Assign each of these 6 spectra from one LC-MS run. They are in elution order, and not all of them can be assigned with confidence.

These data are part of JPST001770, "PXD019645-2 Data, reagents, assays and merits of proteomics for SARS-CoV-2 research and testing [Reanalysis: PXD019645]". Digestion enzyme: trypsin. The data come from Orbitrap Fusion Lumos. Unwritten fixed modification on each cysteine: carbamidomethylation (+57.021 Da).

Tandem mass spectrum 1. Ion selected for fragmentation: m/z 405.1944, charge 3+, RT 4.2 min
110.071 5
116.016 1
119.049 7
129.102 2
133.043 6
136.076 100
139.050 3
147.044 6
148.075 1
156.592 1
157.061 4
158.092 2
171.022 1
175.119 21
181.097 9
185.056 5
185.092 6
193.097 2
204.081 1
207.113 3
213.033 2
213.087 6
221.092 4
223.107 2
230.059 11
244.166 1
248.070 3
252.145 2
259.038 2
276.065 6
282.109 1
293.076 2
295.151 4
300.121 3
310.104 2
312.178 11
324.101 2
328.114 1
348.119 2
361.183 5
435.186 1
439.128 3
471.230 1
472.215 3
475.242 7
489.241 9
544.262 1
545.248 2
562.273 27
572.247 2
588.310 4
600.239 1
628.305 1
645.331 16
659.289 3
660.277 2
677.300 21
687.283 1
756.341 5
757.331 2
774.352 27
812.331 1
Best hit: QAAEMEELHR
Confidence: 25%
Peak assignments: 175.119 -> y1+; 312.178 -> y2+; 156.592 -> y2++; 472.215 -> y7++; 158.092 -> y1-NH3+; 295.151 -> y2-NH3+; 110.071 -> Imm-H

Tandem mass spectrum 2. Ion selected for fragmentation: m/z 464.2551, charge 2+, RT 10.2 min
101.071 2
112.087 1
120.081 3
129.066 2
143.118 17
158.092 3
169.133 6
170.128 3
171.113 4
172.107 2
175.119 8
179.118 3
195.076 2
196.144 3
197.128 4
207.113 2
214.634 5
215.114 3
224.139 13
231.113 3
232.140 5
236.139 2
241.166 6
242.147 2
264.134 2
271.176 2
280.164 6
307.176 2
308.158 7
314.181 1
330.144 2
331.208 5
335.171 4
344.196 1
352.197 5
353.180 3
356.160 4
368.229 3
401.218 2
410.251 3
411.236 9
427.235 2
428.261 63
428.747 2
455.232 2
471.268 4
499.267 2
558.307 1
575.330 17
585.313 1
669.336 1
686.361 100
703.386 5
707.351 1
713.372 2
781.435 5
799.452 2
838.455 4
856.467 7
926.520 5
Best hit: AGLTGGPAAGR
Confidence: 90%
Peak assignments: 175.119 -> y1+; 232.140 -> y2+; 471.268 -> y5+; 236.139 -> y5++; 585.313 -> y7+; 686.361 -> y8+; 799.452 -> y9+; 856.467 -> y10+; 129.066 -> b2+; 242.147 -> b3+; 158.092 -> y1-NH3+; 215.114 -> y2-NH3+; 669.336 -> y8-NH3+; 335.171 -> y8-NH3++; 781.435 -> y9-H2O+; 838.455 -> y10-H2O+; 224.139 -> b3-H2O+; 101.071 -> a2+; 143.118 -> int. GL-CO; 171.113 -> int. GL; 112.087 -> Imm-R-NH3

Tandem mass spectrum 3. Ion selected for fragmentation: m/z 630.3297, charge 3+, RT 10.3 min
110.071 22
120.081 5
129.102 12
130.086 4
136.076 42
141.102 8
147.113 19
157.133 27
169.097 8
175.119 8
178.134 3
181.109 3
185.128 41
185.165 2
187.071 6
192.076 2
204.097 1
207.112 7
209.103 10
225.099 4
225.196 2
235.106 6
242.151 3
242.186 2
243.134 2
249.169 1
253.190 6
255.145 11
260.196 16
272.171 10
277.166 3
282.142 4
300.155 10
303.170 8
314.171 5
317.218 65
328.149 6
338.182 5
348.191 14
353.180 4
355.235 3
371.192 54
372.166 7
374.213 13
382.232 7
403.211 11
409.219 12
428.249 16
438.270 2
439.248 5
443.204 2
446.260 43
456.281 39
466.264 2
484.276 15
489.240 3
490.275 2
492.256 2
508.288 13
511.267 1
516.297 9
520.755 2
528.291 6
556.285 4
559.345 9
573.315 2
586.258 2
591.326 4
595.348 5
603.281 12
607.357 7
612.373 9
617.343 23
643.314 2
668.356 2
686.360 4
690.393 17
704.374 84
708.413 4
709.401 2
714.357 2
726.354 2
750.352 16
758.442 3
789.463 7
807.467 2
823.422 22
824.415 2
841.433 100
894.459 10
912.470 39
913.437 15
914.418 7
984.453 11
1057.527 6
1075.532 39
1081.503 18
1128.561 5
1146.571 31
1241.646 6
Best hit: none found

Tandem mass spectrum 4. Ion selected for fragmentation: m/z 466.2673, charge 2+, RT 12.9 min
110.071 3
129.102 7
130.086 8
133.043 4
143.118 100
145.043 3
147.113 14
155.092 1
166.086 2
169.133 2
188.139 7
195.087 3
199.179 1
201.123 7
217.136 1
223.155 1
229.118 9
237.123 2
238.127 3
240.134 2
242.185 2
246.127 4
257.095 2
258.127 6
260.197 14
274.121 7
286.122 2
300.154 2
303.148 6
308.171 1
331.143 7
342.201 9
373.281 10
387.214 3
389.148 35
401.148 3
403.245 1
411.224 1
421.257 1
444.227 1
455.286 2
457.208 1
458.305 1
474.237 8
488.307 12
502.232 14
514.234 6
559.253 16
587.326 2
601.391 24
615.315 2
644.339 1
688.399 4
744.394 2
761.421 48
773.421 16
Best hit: MAGALDLLK
Confidence: 85%
Peak assignments: 147.113 -> y1+; 260.197 -> y2+; 373.281 -> y3+; 488.307 -> y4+; 601.391 -> y5+; 331.143 -> b4+; 444.227 -> b5+; 559.253 -> b6+; 129.102 -> y1-H2O+; 130.086 -> y1-NH3+; 242.185 -> y2-H2O+; 303.148 -> a4+; 300.154 -> int. ALD; 342.201 -> int. LDL; 455.286 -> int. LDLL

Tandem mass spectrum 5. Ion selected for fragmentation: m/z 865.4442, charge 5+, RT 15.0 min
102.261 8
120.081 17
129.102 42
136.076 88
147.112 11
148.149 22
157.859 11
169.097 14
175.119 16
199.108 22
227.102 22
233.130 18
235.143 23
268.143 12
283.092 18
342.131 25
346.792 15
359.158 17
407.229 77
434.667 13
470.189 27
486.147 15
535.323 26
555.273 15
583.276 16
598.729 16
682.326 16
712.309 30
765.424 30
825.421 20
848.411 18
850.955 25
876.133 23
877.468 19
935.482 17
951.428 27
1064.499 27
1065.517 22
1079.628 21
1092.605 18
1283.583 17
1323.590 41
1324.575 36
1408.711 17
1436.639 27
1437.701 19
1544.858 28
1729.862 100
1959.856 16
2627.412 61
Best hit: VTSTDHYFLSDGLYVPEDQLENQKPLQLDVIMVKPYK
Confidence: 90%
Peak assignments: 147.112 -> y1+; 407.229 -> y3+; 535.323 -> y4+; 765.424 -> y6+; 1092.605 -> y9+; 825.421 -> y35^5; 1408.711 -> y36+++; 951.428 -> b8+; 1064.499 -> b9+; 1323.590 -> b12+; 129.102 -> y1-H2O+; 342.131 -> int. PED; 470.189 -> int. PEDQ; 583.276 -> int. PEDQL; 712.309 -> int. PEDQLE; 120.081 -> Imm-F; 136.076 -> Imm-Y

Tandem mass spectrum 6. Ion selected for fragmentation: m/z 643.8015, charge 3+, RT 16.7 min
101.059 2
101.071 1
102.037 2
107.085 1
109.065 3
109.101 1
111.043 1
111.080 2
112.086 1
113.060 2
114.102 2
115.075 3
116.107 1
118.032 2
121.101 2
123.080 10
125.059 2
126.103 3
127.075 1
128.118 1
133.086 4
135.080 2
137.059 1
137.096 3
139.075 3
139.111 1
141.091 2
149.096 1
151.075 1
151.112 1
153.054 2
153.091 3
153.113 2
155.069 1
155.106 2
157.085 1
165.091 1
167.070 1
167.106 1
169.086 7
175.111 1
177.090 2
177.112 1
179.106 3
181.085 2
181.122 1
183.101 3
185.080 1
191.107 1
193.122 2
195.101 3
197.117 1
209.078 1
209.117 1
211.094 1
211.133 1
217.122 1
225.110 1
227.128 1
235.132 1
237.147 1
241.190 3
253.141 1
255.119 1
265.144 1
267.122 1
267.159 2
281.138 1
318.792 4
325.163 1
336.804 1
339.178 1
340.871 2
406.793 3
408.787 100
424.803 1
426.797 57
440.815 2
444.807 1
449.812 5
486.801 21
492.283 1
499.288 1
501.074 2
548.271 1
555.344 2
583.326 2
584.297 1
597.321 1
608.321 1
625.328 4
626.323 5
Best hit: none found